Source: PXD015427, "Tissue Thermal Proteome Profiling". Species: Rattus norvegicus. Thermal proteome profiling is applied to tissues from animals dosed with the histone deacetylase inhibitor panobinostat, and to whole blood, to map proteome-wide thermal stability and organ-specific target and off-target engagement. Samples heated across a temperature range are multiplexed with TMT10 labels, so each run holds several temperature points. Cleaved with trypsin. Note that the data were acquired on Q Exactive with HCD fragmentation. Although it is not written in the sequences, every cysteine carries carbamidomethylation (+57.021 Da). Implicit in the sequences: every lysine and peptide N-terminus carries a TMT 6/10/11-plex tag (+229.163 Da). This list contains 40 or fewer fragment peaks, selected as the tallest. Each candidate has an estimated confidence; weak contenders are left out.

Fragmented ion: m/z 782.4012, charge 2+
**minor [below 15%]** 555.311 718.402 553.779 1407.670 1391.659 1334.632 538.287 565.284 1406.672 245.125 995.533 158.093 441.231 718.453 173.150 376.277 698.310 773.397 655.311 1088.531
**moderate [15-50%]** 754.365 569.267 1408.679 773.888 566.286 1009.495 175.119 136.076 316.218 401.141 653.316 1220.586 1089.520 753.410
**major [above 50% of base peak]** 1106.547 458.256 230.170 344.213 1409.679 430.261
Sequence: NNPPTLEGSYSR, 99%
Modified residues: only the fixed ones | Formula: C64[13C]4H107N18[15N]O23 | Theoretical neutral mass: 1562.7892 Da | Bonds covered: 7 of 11 | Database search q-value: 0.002 | Species: Rattus norvegicus | Residues whose order the peaks leave open: P4-T5, G8-S11
Explained peaks:
175.119 y1
569.267 y5
698.310 y6
1009.495 y9
1106.547 y10
553.779 y10++
1220.586 y11
344.213 b1
458.256 b2
555.311 b3
753.410 b5
995.533 b7
158.093 y1-NH3
245.125 y2-NH3
1088.531 y10-H2O
1089.520 y10-NH3
441.231 b2-NH3
538.287 b3-NH3
316.218 a1
430.261 a2
773.397 precursor-H2O++
773.888 precursor-NH3++
136.076 immonium Y
230.170 whole tag